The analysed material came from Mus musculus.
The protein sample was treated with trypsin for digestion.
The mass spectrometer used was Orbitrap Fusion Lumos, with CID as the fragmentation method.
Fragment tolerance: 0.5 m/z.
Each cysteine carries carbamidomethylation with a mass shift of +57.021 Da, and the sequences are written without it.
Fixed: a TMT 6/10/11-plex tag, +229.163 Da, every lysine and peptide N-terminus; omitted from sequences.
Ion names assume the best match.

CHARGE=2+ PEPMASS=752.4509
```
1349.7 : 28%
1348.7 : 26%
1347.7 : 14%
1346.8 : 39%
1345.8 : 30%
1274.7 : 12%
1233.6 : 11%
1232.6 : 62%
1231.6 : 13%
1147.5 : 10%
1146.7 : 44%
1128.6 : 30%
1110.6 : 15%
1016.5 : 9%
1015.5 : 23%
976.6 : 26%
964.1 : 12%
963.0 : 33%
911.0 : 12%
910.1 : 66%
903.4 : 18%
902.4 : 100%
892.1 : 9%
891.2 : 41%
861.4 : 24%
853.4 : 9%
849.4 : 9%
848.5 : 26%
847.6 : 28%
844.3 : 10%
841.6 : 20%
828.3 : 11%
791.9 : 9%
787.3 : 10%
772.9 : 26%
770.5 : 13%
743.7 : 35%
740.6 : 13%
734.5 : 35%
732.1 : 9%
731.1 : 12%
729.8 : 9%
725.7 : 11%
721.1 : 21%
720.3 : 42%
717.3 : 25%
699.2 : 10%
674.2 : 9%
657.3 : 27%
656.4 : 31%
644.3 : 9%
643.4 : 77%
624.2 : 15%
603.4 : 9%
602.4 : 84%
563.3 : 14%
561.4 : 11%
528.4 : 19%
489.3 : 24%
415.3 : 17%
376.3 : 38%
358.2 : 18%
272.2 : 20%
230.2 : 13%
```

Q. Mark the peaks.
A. 376.3 y1 +K | 489.3 y2 +L | 602.4 y3 +I | 848.5 y5 +MD | 976.6 y6 +Q | 1146.7 y8 +GL | 358.2 b1 +Q | 415.3 b2 +G | 528.4 b3 +L | 656.4 b4 +Q | 787.3 b5 +M | 902.4 b6 +D | 1015.5 b7 +I | 1128.6 b8 +L | 1110.6 b8-H2O | 743.7 prec-H2O 2+ | 603.4 y3 13C | 849.4 y5 13C | 903.4 b6 13C | 1016.5 b7 13C | 1147.5 y8 13C

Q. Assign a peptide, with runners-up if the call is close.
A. QGLQMDILK
Estimated probability: 0.99